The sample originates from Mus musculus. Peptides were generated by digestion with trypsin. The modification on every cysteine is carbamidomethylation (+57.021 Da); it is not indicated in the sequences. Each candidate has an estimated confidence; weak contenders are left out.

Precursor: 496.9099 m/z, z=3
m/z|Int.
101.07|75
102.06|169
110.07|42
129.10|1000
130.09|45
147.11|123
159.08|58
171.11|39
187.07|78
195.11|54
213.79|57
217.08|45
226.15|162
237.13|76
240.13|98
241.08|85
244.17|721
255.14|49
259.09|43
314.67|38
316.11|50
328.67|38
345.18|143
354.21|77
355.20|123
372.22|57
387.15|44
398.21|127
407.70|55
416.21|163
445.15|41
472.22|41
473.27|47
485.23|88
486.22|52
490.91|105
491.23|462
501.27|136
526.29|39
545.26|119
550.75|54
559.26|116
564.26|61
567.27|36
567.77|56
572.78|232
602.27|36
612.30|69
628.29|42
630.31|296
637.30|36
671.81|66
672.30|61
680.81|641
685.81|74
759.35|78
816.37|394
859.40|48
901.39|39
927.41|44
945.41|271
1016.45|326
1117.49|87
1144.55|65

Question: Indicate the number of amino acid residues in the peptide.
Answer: Residues: 13.

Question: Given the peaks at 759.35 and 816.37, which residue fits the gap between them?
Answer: Spacing 57.02 -> glycine (G), residue mass 57.02.

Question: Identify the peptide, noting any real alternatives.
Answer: KSEKAEGEEEQPK
Assignment confidence: very high, 99%

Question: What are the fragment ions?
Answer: 101.07 is imm(Q), 102.06 is imm(E), 129.10 is y1-H2O, 130.09 is y1-NH3, 147.11 is y1, 159.08 is EG-CO internal, 187.07 is EG internal, 217.08 is SE internal, 226.15 is y2-H2O, 241.08 is EE-H2O internal, 244.17 is y2, 259.09 is EE internal, 316.11 is EGE internal, 328.67 is b6-NH3++, 345.18 is b3, 354.21 is y3-H2O, 355.20 is y3-NH3, 372.22 is y3, 387.15 is EEQ internal, 416.21 is SEKA internal, 445.15 is EGEE internal, 473.27 is b4, 486.22 is b9-NH3++, 490.91 is p-H2O+++, 491.23 is p-NH3+++, 501.27 is y4, 526.29 is b5-H2O, 559.26 is b10++, 564.26 is y10-NH3++, 572.78 is y10++, 612.30 is y5-H2O, 628.29 is y11-H2O++, 630.31 is y5, 637.30 is y11++, 671.81 is b12++, 672.30 is y12-NH3++, 680.81 is y12++, 759.35 is y6, 816.37 is y7, 927.41 is y8-H2O, 945.41 is y8, 1016.45 is y9, 1117.49 is b10, 1144.55 is y10

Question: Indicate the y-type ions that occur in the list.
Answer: y1, y2, y3, y4, y5, y6, y7, y8, y9, y10, y11 and y12.

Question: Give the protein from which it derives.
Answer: Protein XRP2 (Rp2, Q9EPK2), residues 10 to 22.

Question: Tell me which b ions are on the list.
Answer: b3, b4, b10 and b12.

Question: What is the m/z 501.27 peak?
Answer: m/z 501.27 is identified as y4, representing the last 4 residues (EQPK), charge 1+.